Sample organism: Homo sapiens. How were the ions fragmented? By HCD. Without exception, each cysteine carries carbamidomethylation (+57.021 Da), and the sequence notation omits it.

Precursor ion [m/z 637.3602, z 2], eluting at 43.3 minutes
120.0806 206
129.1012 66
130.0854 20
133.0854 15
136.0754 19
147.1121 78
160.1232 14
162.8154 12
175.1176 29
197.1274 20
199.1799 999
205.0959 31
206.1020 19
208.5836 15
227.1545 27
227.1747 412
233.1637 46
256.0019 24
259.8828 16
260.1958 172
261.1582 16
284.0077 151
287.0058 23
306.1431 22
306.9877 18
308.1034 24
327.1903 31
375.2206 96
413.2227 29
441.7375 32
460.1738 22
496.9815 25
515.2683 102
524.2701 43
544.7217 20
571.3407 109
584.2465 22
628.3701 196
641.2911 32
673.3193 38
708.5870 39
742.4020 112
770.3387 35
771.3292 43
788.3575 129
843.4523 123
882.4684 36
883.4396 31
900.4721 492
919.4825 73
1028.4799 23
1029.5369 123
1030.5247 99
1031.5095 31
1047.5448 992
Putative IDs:
  IIFGTNGPVDLK (0.99)
PTMs: none
Precursor error: -1.5 ppm
Matched intensity: 83%
From protein: Caspase-3 (CASP3, P42574)
Position in protein: 126-137
Organism: Homo sapiens
Peak labels:
120.0806 206 immonium F
129.1012 66 y1-H2O
130.0854 20 y1-NH3
133.0854 15 unassigned
136.0754 19 unassigned
147.1121 78 y1
160.1232 14 unassigned
162.8154 12 unassigned
175.1176 29 unassigned
197.1274 20 int(PV)
199.1799 999 a2
205.0959 31 int(FG)
206.1020 19 unassigned
208.5836 15 unassigned
227.1545 27 unassigned
227.1747 412 b2
233.1637 46 int(IF-CO)
256.0019 24 unassigned
259.8828 16 unassigned
260.1958 172 y2
261.1582 16 int(IF)
284.0077 151 unassigned
287.0058 23 unassigned
306.1431 22 int(FGT)
306.9877 18 unassigned
308.1034 24 unassigned
327.1903 31 unassigned
375.2206 96 y3
413.2227 29 y8-H2O++
441.7375 32 y9-H2O++
460.1738 22 unassigned
496.9815 25 unassigned
515.2683 102 y10-H2O++
524.2701 43 y10++
544.7217 20 unassigned
571.3407 109 y5
584.2465 22 unassigned
628.3701 196 y6
641.2911 32 unassigned
673.3193 38 unassigned
708.5870 39 unassigned
742.4020 112 y7
770.3387 35 unassigned
771.3292 43 unassigned
788.3575 129 unassigned
843.4523 123 y8
882.4684 36 b9-NH3
883.4396 31 y9-NH3
900.4721 492 y9
919.4825 73 unassigned
1028.4799 23 unassigned
1029.5369 123 y10-H2O
1030.5247 99 y10-NH3
1031.5095 31 unassigned
1047.5448 992 y10